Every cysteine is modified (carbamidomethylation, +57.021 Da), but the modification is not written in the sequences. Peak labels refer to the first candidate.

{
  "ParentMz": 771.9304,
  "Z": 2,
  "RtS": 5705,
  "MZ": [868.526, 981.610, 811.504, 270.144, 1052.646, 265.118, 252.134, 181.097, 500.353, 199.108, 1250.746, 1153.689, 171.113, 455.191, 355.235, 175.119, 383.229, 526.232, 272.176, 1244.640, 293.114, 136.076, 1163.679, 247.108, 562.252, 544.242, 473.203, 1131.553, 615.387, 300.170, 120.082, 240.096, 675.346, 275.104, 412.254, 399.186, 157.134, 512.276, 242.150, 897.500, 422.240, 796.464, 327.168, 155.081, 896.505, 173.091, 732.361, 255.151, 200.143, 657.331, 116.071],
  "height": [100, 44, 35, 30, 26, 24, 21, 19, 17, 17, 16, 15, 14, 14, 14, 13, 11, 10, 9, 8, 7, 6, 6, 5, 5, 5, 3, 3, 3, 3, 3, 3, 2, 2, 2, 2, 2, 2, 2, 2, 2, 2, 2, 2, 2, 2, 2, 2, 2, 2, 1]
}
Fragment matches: 175.119 y1 +R, 500.353 y4 +LLV, 615.387 y5 +D, 811.504 y7 +PV, 868.526 y8 +G, 981.610 y9 +I, 1052.646 y10 +A, 1153.689 y11 +T, 1250.746 y12 +P, 293.114 b2 +EY, 562.252 b5 +PTA, 732.361 b7 +IG, 275.104 b2-H2O, 473.203 b4-H2O, 544.242 b5-H2O, 657.331 b6-H2O, 265.118 a2, 155.081 GP internal, 171.113 IG internal, 173.091 TA internal, 181.097 PT-H2O internal, 199.108 PT internal, 242.150 AIG internal, 252.134 PTA-H2O internal, 270.144 PTA internal, 383.229 PTAI internal, 136.076 imm(Y)
Potential peptides:
* EYPTAIGPVDLLVR (confident)
Mods: none; Precursor error: +0.6 ppm; Matched intensity: 82%; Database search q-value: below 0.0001; From protein: Endonuclease NucS (nucS, A0AAJ5VBD1); Neutral mass: 1541.846 Da; Residues the ladder does not order: E1-Y2, P8-V9, L11-V13

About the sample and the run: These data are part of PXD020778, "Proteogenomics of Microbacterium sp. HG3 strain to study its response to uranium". The material is from Microbacterium sp. Digestion: trypsin. Instrument of acquisition: Q Exactive HF.